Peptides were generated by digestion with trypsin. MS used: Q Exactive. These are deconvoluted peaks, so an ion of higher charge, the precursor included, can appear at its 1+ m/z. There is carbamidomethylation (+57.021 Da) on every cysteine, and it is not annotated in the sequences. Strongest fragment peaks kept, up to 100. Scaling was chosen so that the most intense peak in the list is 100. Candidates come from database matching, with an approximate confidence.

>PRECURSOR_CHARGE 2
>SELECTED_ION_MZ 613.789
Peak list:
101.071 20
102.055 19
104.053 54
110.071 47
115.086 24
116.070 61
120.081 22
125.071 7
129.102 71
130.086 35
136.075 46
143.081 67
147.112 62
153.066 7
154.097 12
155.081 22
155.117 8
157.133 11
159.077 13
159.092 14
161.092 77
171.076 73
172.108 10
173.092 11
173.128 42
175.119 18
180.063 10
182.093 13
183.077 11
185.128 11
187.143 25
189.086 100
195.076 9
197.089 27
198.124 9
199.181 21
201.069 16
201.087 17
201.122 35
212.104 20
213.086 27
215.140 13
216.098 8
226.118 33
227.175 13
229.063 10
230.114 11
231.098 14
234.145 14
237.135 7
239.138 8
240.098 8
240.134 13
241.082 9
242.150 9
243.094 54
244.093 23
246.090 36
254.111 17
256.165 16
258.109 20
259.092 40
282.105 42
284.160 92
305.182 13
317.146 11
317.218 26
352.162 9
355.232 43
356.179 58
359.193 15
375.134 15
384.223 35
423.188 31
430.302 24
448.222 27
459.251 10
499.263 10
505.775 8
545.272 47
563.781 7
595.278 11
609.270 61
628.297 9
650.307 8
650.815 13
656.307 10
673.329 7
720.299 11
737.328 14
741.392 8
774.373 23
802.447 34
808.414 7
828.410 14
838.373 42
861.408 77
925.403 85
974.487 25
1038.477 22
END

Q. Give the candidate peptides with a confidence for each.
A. STLSTQWM[Oxidation]EK
Probability correct: 99%

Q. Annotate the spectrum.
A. 101.071 [immonium Q] | 102.055 [immonium E] | 104.053 [immonium M] | 129.102 [y1-H2O+] | 130.086 [y1-NH3+] | 147.112 [y1+] | 159.092 [immonium W] | 161.092 [a2+] | 171.076 [b2-H2O+] | 189.086 [b2+] | 284.160 [b3-H2O+] | 317.146 [int. STQ] | 359.193 [y3-CH4SO+] | 423.188 [y3+] | 545.272 [y4-CH4SO+] | 609.270 [y4+] | 673.329 [y5-CH4SO+] | 720.299 [y5-NH3+] | 737.328 [y5+] | 774.373 [y6-CH4SO+] | 838.373 [y6+] | 861.408 [y7-CH4SO+] | 925.403 [y7+] | 974.487 [y8-CH4SO+] | 1038.477 [y8+]

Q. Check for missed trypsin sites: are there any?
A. The peptide contains none.

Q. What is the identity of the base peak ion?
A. Assignment for m/z 189.086: b2+, i.e. the first 2 residues (ST), charge 1+.